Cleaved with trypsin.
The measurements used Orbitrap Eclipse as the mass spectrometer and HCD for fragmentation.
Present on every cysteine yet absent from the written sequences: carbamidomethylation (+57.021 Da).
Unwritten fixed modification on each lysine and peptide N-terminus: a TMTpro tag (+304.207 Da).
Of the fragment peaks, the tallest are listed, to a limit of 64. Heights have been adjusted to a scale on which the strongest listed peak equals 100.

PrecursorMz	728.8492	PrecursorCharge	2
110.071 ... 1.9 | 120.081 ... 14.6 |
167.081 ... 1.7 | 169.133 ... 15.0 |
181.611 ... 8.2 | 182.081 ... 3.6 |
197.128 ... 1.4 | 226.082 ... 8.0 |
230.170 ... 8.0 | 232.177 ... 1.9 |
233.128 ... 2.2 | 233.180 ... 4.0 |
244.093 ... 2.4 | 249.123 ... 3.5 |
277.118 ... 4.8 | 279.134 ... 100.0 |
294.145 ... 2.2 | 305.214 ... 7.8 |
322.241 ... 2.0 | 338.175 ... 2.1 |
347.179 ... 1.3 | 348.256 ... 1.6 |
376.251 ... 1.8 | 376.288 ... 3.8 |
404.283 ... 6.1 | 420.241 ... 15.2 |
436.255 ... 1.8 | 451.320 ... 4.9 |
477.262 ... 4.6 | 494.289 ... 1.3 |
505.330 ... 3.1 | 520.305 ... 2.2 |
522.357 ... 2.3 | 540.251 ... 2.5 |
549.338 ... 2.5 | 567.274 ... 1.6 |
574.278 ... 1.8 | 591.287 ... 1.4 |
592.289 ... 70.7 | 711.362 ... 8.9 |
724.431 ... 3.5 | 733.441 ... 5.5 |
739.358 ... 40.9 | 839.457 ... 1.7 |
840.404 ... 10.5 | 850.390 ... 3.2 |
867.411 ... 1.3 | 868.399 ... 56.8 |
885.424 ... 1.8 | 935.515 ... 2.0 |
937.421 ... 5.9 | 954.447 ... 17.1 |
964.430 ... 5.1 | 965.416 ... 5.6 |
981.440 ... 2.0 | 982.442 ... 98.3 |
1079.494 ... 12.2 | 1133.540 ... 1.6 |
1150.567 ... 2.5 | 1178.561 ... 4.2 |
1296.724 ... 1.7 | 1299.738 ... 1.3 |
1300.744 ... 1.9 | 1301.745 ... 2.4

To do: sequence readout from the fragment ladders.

The precursor ion at m/z 728.8492 carries charge 2+, so its neutral mass is 1455.684 Da.

The b series is read from the N-terminus and starts from a proton (1.007):
b1 420.241: +419.234 = D with the terminal +304.21
b2 477.262: +57.021 = G
b3 592.289: +115.027 = D
b4 739.358: +147.069 = F
b5 868.399: +129.041 = E
b6 982.442: +114.043 = N
b7 1079.494: +97.052 = P
b8 1178.561: +99.067 = V
Between the last b ion and the whole peptide (MH+ - H2O): 260.12 = a gap consistent with L/I + M(+15.99), or P + Y

Putting the steps together: DGDFENPV<gap 260.12>. This is not a full sequence.

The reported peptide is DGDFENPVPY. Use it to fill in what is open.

- PY: calculated 260.116, observed 260.12
Total: 1455.684 Da calculated, 1455.684 Da from the precursor.

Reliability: 99%
Ion assignments: 120.081 -> Imm-F, 169.133 -> internal PV-CO, 182.081 -> y1+, 197.128 -> internal PV, 226.082 -> internal EN-H2O, 244.093 -> internal EN, 249.123 -> internal FE-CO, 277.118 -> internal FE, 279.134 -> y2+, 305.214 -> whole tag, 420.241 -> b1+, 477.262 -> b2+, 574.278 -> b3-H2O+, 592.289 -> b3+, 711.362 -> a4+, 739.358 -> b4+, 840.404 -> a5+, 850.390 -> b5-H2O+, 868.399 -> b5+, 954.447 -> a6+, 964.430 -> b6-H2O+, 965.416 -> b6-NH3+, 982.442 -> b6+, 1079.494 -> b7+, 1150.567 -> a8+, 1178.561 -> b8+